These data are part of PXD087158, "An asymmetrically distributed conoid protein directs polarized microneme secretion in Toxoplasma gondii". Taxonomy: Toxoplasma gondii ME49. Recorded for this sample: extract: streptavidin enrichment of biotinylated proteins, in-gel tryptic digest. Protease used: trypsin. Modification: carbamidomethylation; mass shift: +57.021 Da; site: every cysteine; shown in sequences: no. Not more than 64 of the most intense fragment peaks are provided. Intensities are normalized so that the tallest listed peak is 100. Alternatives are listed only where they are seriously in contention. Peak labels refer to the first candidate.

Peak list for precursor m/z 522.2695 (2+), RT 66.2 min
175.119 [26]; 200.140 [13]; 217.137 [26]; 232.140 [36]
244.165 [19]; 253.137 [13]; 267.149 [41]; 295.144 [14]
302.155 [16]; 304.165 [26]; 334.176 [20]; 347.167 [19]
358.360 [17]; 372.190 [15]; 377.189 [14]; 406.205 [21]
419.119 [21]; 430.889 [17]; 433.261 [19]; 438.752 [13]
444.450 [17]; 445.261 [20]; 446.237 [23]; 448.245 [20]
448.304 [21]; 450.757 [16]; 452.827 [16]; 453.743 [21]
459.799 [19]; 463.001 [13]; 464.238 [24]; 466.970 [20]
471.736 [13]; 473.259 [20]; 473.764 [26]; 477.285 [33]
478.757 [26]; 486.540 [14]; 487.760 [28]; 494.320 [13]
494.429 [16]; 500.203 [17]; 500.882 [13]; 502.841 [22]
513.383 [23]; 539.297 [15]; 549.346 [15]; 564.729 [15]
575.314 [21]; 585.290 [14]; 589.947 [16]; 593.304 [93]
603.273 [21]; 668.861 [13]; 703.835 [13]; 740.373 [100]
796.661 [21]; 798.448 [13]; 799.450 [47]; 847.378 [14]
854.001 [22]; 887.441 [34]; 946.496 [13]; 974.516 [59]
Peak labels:
740.37,y6
593.30,y5
232.14,y2
887.44,y7
175.12,y1
304.17,b3
446.24,y4
347.17,y3
Possible peptides: {"GVFFFVDGR": "99%"}
Modifications: none; Elemental formula: C51H70N12O12; Share of listed intensity explained: 25%; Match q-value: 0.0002; Protein's organism: Toxoplasma gondii; Measured neutral mass: 1042.524 Da; Residues the ladder does not order: G1-V2